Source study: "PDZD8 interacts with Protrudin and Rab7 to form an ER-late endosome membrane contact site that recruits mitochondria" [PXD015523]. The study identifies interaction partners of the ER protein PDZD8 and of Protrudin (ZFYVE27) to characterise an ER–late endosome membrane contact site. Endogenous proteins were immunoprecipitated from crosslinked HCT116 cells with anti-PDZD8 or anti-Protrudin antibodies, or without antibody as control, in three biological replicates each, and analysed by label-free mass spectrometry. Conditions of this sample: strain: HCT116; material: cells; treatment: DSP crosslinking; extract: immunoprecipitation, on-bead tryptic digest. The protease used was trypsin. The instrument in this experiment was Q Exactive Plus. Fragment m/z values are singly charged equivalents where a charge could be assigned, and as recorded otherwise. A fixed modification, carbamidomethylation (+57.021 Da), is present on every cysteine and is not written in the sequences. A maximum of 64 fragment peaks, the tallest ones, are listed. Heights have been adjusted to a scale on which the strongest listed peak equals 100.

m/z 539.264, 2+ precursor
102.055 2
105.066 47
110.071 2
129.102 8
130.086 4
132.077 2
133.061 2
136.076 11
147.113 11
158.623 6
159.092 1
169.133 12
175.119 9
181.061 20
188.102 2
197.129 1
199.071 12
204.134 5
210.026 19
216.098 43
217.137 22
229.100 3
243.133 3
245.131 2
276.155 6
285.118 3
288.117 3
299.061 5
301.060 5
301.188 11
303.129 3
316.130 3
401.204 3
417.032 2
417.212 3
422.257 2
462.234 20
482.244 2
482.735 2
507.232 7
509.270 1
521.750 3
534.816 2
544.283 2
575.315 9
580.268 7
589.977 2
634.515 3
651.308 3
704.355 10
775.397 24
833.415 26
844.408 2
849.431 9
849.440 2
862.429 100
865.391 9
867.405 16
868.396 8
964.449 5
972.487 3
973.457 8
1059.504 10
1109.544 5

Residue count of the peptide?
A total of 9 residues.

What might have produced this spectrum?
SQSAEIWEK
Posterior probability: 0.99
Alternatives: none found

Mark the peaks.
* 862.43 = y7
* 216.10 = b2
* 775.40 = y6
* 462.23 = y3
* 199.07 = b2-NH3
* 147.11 = y1
* 704.36 = y5
* 575.32 = y4
* 973.46 = y8-NH3
* 129.10 = y1-H2O
* 276.16 = y2
* 130.09 = y1-NH3
* 285.12 = b3-H2O
* 303.13 = b3
* 288.12 = internal-SAE
* 316.13 = internal-WE
* 243.13 = internal-EI
* 401.20 = internal-SAEI
* 972.49 = y8-H2O
* 188.10 = a2
* 102.06 = Imm-E
* 844.41 = y7-H2O
* 159.09 = Imm-W

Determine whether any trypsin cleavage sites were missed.
None.

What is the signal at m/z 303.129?
That peak, m/z 303.129, is b3: the first 3 residues (SQS), charge 1+.